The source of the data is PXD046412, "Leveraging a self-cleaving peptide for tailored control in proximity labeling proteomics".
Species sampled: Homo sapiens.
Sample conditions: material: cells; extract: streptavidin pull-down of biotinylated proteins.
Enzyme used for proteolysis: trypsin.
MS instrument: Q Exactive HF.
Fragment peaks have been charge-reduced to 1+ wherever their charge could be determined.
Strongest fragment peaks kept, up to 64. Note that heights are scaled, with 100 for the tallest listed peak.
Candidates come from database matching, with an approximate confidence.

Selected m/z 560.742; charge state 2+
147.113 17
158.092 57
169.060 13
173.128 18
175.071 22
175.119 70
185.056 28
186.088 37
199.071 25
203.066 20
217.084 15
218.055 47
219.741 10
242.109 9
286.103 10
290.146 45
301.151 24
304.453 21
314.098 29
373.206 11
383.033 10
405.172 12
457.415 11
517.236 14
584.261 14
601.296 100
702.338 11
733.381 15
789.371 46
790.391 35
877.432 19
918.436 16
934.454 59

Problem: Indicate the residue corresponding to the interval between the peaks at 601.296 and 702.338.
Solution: Spacing 101.042 -> threonine (T), residue mass 101.048.

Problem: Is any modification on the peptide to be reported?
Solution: Nope.

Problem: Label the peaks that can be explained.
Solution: 175.119 y1 | 290.146 y2 | 405.172 y3 | 601.296 y5 | 301.151 y5^2 | 702.338 y6 | 789.371 y7 | 203.066 b2 | 158.092 y1-NH3 | 584.261 y5-NH3 | 185.056 b2-H2O | 314.098 b3-H2O | 175.071 a2 | 199.071 internal SE-H2O | 217.084 internal SE

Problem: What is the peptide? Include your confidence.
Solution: DSESTPVDDR (confidence 0.99)